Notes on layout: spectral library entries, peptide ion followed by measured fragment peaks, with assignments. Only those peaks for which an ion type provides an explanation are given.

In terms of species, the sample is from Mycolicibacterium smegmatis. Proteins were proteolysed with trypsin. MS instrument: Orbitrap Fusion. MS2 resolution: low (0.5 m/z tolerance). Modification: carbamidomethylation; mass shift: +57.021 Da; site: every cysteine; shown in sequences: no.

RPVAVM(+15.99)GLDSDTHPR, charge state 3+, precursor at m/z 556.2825
    129.21	21 <a1+>
    157.13	27 <y1-H2O+>
    175.18	61 <y1+>
    272.18	26 <y2+>
    424.34	11 <b4+>
    510.30	16 <y4+>
    523.34	34 <b5+>
    625.33	12 <y5+>
    695.29	8 <y6-NH3+>
    712.49	100 <y6+>
    713.44	21 <y6+ iso1>
    727.43	13 <b7+>
    728.35	6 <b7+ iso1>
    827.36	19 <y7+>
    828.26	11 <y7+ iso1>
    997.49	6 <y9+>
    998.48	4 <y9+ iso1>
ID confidence: high, 99%

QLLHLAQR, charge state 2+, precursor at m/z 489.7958
    157.07	7 <y1-H2O+>
    175.10	38 <y1+>
    214.11	56 <a2+>
    224.10	32 <b2-H2O+>
    242.15	19 <b2+>
    285.24	9 <y2-H2O+>
    286.18	18 <y2-NH3+>
    303.20	13 <y2+>
    312.72	86 <y5++>
    369.26	25 <y6++>
    374.22	60 <y3+>
    470.23	17 <y4-NH3+>
    475.25	31 <b4-NH3+>
    480.67	38 <precursor-H2O++>
    487.30	100 <y4+>
    587.28	8 <b5-H2O+>
    624.36	96 <y5+>
    625.27	16 <y5+ iso1>
    658.33	21 <b6-H2O+>
    659.30	9 <b6-H2O+ iso1>
    720.38	5 <y6-NH3+>
    721.36	2 <y6-NH3+ iso1>
    737.51	77 <y6+>
    738.41	14 <y6+ iso1>
    850.49	3 <y7+>
ID confidence: high, 99%